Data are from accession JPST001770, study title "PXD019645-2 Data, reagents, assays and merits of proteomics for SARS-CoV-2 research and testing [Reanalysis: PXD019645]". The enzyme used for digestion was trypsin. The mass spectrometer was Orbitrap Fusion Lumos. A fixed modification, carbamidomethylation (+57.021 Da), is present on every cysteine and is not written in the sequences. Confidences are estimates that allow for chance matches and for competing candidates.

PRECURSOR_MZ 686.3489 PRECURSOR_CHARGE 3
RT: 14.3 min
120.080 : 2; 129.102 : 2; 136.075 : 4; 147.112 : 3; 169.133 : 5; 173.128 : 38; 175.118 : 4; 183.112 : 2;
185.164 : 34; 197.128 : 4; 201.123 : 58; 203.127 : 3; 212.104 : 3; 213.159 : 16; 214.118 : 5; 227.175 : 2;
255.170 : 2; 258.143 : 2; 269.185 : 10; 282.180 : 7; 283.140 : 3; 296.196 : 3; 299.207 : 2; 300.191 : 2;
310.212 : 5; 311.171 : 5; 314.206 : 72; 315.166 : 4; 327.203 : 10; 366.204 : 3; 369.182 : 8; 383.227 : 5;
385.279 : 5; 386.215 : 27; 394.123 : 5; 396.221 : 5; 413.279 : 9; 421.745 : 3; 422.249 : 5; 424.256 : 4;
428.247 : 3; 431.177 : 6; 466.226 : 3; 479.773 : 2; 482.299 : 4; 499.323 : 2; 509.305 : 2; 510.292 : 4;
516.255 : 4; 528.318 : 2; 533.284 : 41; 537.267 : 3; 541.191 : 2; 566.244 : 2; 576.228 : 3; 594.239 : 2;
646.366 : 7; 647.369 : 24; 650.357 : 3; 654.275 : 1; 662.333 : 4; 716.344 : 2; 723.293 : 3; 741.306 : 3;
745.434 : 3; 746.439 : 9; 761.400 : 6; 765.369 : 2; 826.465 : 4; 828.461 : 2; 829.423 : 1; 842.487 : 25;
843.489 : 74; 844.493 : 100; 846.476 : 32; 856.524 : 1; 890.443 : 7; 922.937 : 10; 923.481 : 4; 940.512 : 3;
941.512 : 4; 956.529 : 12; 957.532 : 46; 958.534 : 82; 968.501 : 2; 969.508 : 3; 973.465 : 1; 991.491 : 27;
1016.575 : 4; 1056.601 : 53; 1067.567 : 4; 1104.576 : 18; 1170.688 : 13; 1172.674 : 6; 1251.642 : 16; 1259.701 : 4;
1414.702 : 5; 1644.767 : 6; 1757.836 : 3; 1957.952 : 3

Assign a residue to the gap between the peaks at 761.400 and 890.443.
Difference 129.043, in line with glutamate (E) (residue mass 129.043).

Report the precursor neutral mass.
2056.025 Da, the result of (m/z minus 1.00728) times 3.

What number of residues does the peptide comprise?
17 amino acid residues.

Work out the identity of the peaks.
| m/z | ion |
|---|---|
| 147.112 | y1 |
| 662.333 | y5 |
| 761.400 | y6 |
| 890.443 | y7 |
| 991.491 | y8 |
| 1104.576 | y9 |
| 1251.642 | y10 |
| 1414.702 | y11 |
| 765.369 | y12^2+ |
| 1644.767 | y13 |
| 1757.836 | y14 |
| 922.937 | y15^2+ |
| 1957.952 | y16 |
| 213.159 | b2 |
| 300.191 | b3 |
| 413.279 | b4 |
| 129.102 | y1-H2O |
| 258.143 | y2-H2O |
| 282.180 | b3-H2O |
| 510.292 | b5-H2O |
| 185.164 | a2 |
| 385.279 | a4 |
| 296.196 | int. LSL-H2O |
| 314.206 | int. LSL |
| 394.123 | int. DDY |
| 431.177 | int. SLDD |
| 541.191 | int. DDYF |
| 120.080 | Imm-F |
| 136.075 | Imm-Y |

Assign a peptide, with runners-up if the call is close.
VLSLDDYFITEVEKEEK [confident]
Apparently also in the isolation window: ISVGGLPVLASMTK [z=2] - b2 201.123, y5 537.267, y8 846.476, y10 1016.575, y12 1172.674, y13 1259.701